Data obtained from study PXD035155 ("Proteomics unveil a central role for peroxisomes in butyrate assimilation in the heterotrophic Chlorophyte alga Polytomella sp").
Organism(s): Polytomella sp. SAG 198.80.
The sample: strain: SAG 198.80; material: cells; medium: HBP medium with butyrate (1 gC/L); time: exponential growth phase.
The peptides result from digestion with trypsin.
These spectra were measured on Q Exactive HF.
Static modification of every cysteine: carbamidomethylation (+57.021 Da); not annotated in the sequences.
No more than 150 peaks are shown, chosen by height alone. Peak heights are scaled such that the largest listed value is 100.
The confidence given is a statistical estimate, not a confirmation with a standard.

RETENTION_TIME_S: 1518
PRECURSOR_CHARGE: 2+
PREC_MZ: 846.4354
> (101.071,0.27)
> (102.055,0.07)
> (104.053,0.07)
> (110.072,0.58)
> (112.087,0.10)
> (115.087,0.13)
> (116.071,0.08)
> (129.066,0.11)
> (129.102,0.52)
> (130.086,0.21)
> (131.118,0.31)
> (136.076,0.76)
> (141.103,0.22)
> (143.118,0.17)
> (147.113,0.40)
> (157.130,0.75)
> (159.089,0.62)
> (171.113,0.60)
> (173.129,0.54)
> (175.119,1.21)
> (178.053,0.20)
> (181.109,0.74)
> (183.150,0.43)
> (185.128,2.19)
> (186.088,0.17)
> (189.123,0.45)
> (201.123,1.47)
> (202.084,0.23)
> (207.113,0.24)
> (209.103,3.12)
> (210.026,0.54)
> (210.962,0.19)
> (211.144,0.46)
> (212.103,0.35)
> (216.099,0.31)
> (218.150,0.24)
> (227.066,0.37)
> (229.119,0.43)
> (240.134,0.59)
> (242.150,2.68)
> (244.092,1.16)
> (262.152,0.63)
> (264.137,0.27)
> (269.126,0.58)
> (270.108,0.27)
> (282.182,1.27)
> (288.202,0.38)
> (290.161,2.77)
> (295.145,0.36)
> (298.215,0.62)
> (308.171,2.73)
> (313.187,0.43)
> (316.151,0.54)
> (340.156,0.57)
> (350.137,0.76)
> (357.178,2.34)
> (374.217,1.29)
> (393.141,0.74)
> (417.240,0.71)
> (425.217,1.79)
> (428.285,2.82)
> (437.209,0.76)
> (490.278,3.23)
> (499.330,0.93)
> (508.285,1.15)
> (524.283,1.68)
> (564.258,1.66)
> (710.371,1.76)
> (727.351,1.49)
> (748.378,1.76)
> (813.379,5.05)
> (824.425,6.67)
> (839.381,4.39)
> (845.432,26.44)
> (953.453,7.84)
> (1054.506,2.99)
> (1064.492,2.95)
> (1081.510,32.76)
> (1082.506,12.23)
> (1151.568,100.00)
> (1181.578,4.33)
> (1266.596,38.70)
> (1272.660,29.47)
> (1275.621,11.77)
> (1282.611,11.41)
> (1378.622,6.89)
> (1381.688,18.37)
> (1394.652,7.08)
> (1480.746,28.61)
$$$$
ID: LALQDPTENSVVYSR (99%)
Molecular formula: C73H118N20O26
Theoretical neutral mass: 1690.8526 Da
Intensity explained: 41%
Bond coverage: 10 of 14
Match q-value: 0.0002
Protein match: Uncharacterized protein (PPAR00522_LOCUS12409, A0A7S0V372)
Location: 383-397
Order taken from the database: L1-A2, T7-E8, N9-V11
Assignments:
m/z 1151.568: y10
m/z 1266.596: y11
m/z 1394.652: y12
m/z 824.425: y7
m/z 1054.506: y9
m/z 242.150: int LQ
m/z 357.178: int LQD
m/z 185.128: b2
m/z 425.217: y3
m/z 524.283: y4
m/z 175.119: y1
m/z 244.092: int QD
m/z 136.076: Y immonium
m/z 262.152: y2
m/z 298.215: b3
m/z 313.187: int ALQ
m/z 216.099: int QD-28
m/z 101.071: Q immonium
m/z 112.087: R-17 immonium
m/z 102.055: E immonium